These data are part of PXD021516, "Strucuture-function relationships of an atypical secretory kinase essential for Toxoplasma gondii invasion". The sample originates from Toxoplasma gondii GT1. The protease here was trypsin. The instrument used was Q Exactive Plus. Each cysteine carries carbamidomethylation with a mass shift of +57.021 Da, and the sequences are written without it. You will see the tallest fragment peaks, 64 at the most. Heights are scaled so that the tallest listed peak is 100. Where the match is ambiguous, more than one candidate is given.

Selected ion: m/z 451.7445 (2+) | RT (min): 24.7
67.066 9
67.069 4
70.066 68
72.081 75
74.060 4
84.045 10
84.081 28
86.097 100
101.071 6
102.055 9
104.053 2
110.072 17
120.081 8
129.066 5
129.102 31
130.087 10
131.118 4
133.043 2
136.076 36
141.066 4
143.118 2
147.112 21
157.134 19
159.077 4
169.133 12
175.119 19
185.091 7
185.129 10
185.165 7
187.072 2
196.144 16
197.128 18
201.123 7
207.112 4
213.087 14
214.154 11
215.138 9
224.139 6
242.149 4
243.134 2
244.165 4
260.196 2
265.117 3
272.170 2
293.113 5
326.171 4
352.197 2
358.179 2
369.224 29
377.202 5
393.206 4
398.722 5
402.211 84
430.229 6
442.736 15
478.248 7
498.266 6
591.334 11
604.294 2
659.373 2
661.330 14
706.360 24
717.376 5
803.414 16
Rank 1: VPDLTTEK
Certainty: 0.99
Modified residues: none; Calculated mass: 901.4757 Da; Precursor error: -1.3 ppm; Bond coverage: 6 of 7; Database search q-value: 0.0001; Protein: Microneme protein 21 (TGRH88_042550, A0A7J6K0L7); Protein positions: 241-248; Organism: Toxoplasma gondii; Neutral mass: 901.474 Da; Residues whose order the peaks leave open: T6-E7
Peaks accounted for:
- y1, 147.112
- y3, 377.202
- y4, 478.248
- y5, 591.334
- y6, 706.360
- y7, 803.414
- y7^2, 402.211
- b2, 197.128
- y1-H2O, 129.102
- y1-NH3, 130.087
- y7-H2O^2, 393.206
- a2, 169.133
- precursor-H2O^2, 442.736
- int. PD-CO, 185.091
- int. PD, 213.087
- int. LT, 215.138
- int. PDL, 326.171
- imm. P, 70.066
- imm. V, 72.081
- imm. T, 74.060
- imm. E-H2O, 84.045
- imm. K-NH3, 84.081
- imm. L/I, 86.097
- imm. E, 102.055